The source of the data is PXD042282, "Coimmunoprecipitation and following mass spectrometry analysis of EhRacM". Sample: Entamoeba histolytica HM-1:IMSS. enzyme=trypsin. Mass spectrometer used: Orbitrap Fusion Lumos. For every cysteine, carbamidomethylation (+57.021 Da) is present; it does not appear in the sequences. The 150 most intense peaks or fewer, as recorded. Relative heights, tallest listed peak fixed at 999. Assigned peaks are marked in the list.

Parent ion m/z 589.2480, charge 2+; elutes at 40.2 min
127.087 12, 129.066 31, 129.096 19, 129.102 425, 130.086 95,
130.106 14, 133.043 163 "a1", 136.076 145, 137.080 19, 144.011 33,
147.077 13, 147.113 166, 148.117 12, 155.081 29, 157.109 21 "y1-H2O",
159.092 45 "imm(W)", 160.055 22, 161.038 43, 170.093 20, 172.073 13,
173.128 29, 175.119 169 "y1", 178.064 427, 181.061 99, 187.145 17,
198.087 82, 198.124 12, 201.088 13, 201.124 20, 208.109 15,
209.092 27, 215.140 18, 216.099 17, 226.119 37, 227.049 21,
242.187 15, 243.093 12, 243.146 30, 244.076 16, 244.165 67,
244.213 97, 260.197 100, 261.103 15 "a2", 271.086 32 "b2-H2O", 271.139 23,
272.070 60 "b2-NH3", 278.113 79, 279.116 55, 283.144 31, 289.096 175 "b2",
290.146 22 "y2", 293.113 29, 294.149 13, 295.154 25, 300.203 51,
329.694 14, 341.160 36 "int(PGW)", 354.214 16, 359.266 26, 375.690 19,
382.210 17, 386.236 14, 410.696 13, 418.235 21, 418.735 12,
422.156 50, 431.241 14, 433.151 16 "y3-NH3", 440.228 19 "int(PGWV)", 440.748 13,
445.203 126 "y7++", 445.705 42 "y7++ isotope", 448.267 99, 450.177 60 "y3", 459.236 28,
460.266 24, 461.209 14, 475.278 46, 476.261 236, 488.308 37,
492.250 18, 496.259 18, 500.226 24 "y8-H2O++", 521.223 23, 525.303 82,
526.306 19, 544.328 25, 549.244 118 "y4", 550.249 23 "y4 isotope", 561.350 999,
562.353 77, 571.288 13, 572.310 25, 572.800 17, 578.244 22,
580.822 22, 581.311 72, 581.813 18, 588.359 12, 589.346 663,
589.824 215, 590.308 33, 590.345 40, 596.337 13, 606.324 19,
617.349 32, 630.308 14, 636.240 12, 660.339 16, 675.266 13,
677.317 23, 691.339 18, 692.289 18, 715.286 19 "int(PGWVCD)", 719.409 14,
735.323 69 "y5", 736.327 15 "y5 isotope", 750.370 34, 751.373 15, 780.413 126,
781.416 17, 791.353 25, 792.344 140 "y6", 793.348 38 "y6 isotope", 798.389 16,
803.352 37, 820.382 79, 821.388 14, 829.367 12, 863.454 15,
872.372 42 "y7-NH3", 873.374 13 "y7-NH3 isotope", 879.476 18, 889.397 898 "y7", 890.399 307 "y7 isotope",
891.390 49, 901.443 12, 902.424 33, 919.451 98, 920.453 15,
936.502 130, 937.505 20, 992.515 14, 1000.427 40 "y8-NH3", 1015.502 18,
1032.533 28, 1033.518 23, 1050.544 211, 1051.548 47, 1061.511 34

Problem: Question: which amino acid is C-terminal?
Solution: Arginine [R].

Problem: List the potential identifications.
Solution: CQPGWVCDR
Confidence in the match: very high
Apparently also in the isolation window: KNGVYEEVLK (2+), giving y1 147.113, b2 243.146, y2 260.197, y3 359.266, y4 488.308, y5 617.349, b6 691.339, y6 780.413, b7 820.382, y7 879.476, b8 919.451, y8 936.502, b9 1032.533, y9 1050.544